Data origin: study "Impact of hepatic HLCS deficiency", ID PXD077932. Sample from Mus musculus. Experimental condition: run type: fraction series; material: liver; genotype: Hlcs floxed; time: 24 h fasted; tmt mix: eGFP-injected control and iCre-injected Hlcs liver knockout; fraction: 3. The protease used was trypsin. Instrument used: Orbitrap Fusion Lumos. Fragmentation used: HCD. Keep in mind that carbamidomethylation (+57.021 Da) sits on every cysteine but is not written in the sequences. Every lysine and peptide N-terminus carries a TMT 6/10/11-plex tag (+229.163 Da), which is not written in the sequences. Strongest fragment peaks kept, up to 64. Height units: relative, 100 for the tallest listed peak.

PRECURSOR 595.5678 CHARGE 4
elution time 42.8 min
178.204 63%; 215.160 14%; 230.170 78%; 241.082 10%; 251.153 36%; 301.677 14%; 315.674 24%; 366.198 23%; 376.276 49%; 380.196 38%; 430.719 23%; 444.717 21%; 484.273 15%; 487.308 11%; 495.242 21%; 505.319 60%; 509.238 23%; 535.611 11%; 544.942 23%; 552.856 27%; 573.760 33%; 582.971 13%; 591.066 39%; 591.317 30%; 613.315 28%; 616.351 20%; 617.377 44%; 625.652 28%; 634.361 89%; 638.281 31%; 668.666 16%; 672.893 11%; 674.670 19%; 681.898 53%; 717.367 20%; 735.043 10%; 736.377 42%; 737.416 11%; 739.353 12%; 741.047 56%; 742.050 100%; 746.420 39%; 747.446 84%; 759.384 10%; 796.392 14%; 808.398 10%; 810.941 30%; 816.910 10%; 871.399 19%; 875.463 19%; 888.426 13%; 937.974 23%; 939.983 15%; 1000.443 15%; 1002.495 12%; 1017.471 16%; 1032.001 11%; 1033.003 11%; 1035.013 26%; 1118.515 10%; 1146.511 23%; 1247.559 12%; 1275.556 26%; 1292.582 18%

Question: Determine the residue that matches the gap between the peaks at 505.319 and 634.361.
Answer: It works out to 129.042, which fits glutamate (E) (residue mass 129.043).

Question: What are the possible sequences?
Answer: RDEEEEEEKLEEK
Conf.: almost certain

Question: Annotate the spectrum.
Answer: cleaved tag (230.170), b2++ (251.153), b3++ (315.674), y1+ (376.276), b4++ (380.196), b5++ (444.717), b2-NH3+ (484.273), y2-H2O+ (487.308), y2+ (505.319), b6++ (509.238), b9+++ (544.942), y5++ (552.856), b7++ (573.760), precursor-H2O++++ (591.066), precursor-NH3++++ (591.317), b3-NH3+ (613.315), y3-H2O+ (616.351), y6++ (617.377), b11+++ (625.652), y3+ (634.361), b8++ (638.281), b12+++ (668.666), y7-H2O++ (672.893), y7++ (681.898), y8-H2O++ (737.416), y8++ (746.420), y4+ (747.446), b4+ (759.384), b9-NH3++ (808.398), y9++ (810.941), b9++ (816.910), b5-NH3+ (871.399), y10++ (875.463), b5+ (888.426), b11++ (937.974), y11++ (939.983), b6-NH3+ (1000.443), b12++ (1002.495), b6+ (1017.471), a7+ (1118.515), b7+ (1146.511), a8+ (1247.559), b8+ (1275.556)

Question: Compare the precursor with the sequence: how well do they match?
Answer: From the calculated m/z, 595.5678, an error of 0.0 ppm follows.

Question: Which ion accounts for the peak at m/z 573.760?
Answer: m/z 573.760 = b7++; the first 7 residues (RDEEEEE), charge 2+.

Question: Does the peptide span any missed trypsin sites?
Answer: 2 skipped, after R1 and K9.